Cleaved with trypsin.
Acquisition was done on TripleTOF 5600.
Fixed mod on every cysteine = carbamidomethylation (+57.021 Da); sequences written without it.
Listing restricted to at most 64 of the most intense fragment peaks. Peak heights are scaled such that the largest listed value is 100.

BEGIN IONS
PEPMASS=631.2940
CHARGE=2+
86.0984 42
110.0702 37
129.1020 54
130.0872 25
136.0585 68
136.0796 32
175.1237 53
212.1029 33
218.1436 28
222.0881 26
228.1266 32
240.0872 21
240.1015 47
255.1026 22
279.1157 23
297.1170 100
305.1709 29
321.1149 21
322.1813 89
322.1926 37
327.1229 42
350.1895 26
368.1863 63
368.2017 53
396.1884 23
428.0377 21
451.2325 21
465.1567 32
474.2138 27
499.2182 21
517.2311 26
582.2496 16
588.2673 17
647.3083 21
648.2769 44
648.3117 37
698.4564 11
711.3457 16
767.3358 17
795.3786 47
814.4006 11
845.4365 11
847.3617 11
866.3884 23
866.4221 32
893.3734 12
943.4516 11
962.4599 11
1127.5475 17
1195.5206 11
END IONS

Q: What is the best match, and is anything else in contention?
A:
  [Gln->pyro-Glu]-QQGVAFPNDFR (prob. 0.90)

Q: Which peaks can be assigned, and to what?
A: 322.1926 [y2]; 648.3117 [y5]; 795.3786 [y6]; 866.4221 [y7]; 240.1015 [b2]; 297.1170 [b3]; 396.1884 [b4]; 711.3457 [b7]; 222.0881 [b2-18]; 212.1029 [a2]

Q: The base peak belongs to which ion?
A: Identity of m/z 297.1170: b3 - the first 3 residues (QQG), charge 1+.

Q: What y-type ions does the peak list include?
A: y2, y5, y6 and y7.

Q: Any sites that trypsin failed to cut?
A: No, none.

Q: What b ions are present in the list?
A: b2, b3, b4 and b7.